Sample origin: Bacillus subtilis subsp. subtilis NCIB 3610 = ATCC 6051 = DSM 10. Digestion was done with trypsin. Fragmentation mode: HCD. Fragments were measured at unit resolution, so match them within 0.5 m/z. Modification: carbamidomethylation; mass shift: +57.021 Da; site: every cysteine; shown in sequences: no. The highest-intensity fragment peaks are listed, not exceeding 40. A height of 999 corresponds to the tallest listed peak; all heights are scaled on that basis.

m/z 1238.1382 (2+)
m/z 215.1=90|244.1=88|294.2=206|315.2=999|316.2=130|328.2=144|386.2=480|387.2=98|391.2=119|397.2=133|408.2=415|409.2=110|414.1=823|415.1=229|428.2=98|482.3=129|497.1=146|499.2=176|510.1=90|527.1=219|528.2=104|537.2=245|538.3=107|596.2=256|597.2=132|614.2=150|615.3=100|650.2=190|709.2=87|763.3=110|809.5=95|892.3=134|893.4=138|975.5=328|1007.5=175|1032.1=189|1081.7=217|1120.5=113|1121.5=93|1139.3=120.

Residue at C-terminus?
Lysine (K).

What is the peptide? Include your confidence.
AQDVISLSDSNPKLDELLENFK, very high

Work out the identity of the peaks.
y2 294.2; b3 315.2; a4 386.2; y3-NH3 391.2; b4-NH3 397.2; y3 408.2; y3 isotope 409.2; b4 414.1; b4 isotope 415.1; a5 499.2; b5-NH3 510.1; b5 527.1; b5 isotope 528.2; y4 537.2; y4 isotope 538.3; b6-H2O 596.2; b6 614.2; y5 650.2; b7-H2O 709.2; y6 763.3; y7 892.3; y8 1007.5; y9 1120.5; y9 isotope 1121.5

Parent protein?
Acireductone dioxygenase (mtnD, O31669), residues 76 to 97.

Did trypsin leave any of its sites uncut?
1; cleavage was missed after K13.

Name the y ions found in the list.
y2, y3, y4, y5, y6, y7, y8 and y9.

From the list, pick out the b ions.
b3, b4, b5 and b6.